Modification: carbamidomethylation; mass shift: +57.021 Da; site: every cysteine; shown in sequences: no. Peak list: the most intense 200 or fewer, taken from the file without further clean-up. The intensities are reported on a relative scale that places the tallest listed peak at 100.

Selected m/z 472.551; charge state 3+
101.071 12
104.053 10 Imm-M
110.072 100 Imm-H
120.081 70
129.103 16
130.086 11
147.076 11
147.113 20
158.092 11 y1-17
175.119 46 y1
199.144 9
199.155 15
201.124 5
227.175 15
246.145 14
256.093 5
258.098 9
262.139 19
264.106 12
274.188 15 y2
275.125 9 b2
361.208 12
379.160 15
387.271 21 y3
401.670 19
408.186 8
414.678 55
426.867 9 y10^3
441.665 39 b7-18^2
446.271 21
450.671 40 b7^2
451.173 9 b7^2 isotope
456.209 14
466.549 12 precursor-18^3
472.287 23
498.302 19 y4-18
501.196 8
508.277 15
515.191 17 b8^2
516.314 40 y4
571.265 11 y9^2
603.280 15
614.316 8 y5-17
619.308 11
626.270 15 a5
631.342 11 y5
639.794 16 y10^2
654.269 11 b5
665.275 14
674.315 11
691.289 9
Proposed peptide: HHLEVMDELVR with a calcium ion in place of two protons (+37.947 Da) (unlocalised)
Conf.: fairly confident
Protein match: Beta-glucuronidase (Gusb, P06760); Protein's organism: Rattus norvegicus; Observed mass: 1414.631 Da

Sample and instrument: Origin (species): Rattus norvegicus. Recorded for this sample: method: nanoLC-MS/MS, data-dependent acquisition, label-free. Peptides were produced with trypsin as the protease.